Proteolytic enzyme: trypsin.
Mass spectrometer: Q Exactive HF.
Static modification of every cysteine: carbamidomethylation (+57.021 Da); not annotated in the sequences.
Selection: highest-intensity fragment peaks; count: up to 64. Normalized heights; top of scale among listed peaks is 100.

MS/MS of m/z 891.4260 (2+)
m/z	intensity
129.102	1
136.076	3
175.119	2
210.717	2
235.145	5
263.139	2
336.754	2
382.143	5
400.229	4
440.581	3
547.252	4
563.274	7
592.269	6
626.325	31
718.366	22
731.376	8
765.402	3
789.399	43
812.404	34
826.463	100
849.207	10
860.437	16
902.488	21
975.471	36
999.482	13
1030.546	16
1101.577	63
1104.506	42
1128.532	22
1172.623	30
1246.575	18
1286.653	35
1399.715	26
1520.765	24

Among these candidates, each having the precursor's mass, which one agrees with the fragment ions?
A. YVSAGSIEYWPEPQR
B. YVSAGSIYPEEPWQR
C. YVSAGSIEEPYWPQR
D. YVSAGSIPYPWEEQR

Answer: A
b and y ions that find a matching peak: 7 for A, 3 for B, 5 for C and 3 for D.

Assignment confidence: firm, 99%
Ion assignments:
ion	m/z
y1	175.119
y3	400.229
y5	626.325
y6	812.404
y7	975.471
y8	1104.506
b2	263.139
b6-H2O	547.252
a2	235.145
imm Y	136.076
Probable second peptide in the scan: YAM[+15.9949]LNAAQIAGVNCLR, 2+, precursor 890.95. Ions: b3 382.143, y6 718.366, y7 789.399, y8 902.488, y9 1030.546, y10 1101.577, y11 1172.623